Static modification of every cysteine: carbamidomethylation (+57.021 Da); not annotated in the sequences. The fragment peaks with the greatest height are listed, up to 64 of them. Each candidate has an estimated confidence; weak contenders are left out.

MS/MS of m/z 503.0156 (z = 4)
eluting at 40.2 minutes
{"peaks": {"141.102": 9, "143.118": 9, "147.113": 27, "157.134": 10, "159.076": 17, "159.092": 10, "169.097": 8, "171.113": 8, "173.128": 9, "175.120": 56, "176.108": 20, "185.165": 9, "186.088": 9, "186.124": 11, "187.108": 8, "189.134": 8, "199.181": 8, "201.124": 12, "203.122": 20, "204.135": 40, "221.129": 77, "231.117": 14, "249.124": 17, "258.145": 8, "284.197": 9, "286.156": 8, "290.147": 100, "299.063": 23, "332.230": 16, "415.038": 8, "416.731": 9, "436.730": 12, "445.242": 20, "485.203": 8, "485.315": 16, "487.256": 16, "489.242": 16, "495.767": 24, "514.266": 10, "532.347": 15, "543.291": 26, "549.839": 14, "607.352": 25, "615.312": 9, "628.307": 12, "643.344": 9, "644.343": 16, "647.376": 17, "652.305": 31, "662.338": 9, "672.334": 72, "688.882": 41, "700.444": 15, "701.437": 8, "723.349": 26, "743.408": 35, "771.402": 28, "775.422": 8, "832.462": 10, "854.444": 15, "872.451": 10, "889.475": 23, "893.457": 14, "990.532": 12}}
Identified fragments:
672.334	b6
204.135	y2
743.408	a7
771.402	b7
147.113	y1
495.767	y10^2
889.475	y9
445.242	y9^2
647.376	y6
249.124	b4-NH3^2
644.343	a6
332.230	y3
487.256	y10-NH3^2
854.444	b8-H2O
532.347	y5
990.532	y10
436.730	b8^2
186.124	y2-H2O
872.451	b8
514.266	b4
832.462	y8
615.312	b5
416.731	y8^2
258.145	int TGV
187.108	y2-NH3
Best candidate: LRDETGVTFTGGQDSLKGK
Match confidence: 99%
Elemental formula: C85H141N25O31 | Precursor mass error: +5.3 ppm | Explained intensity: 40% | Source protein: Serine-pyruvate aminotransferase (aspAT, Q1PXR8) | Position in protein: 313-331 | Residues the ladder does not order: L1-E4, G12-Q13, S15-L16

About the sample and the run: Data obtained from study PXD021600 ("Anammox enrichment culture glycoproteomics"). Species listed for the study: Candidatus Kuenenia stuttgartensis and Candidatus Brocadia sapporoensis. Recorded for this sample: material: enrichment culture biomass. Enzyme used for proteolysis: trypsin. Measured on Q Exactive (HCD).